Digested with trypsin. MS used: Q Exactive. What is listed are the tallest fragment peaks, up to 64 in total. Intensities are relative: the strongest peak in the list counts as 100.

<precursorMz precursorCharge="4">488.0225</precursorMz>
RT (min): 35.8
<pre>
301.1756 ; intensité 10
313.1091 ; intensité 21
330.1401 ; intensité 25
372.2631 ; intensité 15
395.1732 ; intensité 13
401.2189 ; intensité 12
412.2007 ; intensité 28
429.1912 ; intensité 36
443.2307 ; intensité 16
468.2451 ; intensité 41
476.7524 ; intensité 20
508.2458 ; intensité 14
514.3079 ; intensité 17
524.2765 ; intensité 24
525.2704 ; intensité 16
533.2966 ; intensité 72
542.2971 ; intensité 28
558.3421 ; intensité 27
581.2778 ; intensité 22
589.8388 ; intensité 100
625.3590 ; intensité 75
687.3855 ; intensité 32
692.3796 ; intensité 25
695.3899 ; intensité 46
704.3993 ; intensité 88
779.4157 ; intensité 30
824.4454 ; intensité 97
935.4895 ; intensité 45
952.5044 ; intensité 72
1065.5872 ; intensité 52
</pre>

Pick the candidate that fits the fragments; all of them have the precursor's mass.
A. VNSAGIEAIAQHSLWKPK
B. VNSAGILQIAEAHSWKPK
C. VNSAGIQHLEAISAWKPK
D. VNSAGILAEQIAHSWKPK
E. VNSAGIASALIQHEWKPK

Choice E (VNSAGIASALIQHEWKPK).

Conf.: 99%
Peak labels:
372.2631 y3
558.3421 y4
687.3855 y5
824.4454 y6
952.5044 y7
476.7524 y7 2+
1065.5872 y8
533.2966 y8 2+
589.8388 y9 2+
625.3590 y10 2+
704.3993 y12 2+
542.2971 b6
935.4895 y7-NH3
468.2451 y7-NH3 2+
695.3899 y12-H2O 2+
525.2704 b6-NH3
330.1401 NSAG internal